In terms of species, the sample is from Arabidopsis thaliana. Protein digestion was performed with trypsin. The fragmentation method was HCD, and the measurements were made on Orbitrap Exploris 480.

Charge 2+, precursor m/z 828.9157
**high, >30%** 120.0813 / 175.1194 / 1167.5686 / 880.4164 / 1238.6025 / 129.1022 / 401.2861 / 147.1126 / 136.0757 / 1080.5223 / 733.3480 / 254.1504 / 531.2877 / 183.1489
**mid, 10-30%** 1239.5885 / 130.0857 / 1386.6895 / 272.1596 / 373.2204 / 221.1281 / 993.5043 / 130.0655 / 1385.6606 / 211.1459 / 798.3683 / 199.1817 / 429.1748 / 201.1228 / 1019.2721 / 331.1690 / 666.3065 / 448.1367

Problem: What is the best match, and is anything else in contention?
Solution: LGTFASSIFSDLQDR [very high]

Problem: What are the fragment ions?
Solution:
120.08: immonium F
175.12: y1
1167.57: y10
880.42: y7
1238.60: y11
1080.52: y9
733.35: y6
254.15: b3-H2O
531.29: y4
272.16: b3
993.50: y8
1385.66: y12
201.12: internal SI

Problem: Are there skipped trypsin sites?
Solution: No, none.

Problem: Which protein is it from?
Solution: Probable ADP-ribosylation factor GTPase-activating protein AGD9 (AGD9, Q9FIQ0), residues 386 to 400; the same sequence is also encoded elsewhere (other genes: 2).

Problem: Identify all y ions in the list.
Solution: y1, y4, y6, y7, y8, y9, y10, y11 and y12.